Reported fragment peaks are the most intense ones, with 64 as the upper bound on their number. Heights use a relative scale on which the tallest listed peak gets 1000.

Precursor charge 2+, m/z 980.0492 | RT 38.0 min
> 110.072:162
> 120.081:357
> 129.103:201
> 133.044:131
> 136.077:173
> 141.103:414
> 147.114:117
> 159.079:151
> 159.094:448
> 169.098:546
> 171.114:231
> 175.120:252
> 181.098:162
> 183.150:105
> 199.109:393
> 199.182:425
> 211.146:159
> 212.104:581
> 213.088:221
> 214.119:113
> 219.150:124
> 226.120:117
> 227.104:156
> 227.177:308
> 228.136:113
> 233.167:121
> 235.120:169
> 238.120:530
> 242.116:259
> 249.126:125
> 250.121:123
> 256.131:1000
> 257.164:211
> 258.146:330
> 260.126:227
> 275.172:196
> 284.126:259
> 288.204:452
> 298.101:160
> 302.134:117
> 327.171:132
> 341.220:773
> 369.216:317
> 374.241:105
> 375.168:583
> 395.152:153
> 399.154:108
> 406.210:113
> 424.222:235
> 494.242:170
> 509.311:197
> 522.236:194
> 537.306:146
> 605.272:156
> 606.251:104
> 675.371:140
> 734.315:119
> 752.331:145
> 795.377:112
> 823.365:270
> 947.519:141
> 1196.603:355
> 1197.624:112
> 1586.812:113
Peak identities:
mz,ion
147.114,y1 +K
275.172,y2 +Q
374.241,y3 +V
675.371,y6 +TEA
1196.603,y10
227.177,b2 +LL
129.103,y1-18
257.164,y2-18
258.146,y2-17
199.182,a2
120.081,Imm-F
136.077,Imm-Y
Peptide: LLPAPTGIPNYFTEAVQK - very likely, 90%
PTMs: none | Elemental formula: C92H143N21O26 | Calculated monoisotopic mass: 1958.0513 Da | Error: +16.6 ppm | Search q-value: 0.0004 | Order not fixed by the main ion series: P3-I8, P9-F12, T13-A15

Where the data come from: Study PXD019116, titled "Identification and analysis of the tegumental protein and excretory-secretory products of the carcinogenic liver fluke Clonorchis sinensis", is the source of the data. Species listed for the study: Rattus norvegicus and Clonorchis sinensis. Sample conditions: time: adult stage. Proteins were digested with trypsin. Spectra from LTQ Orbitrap Elite.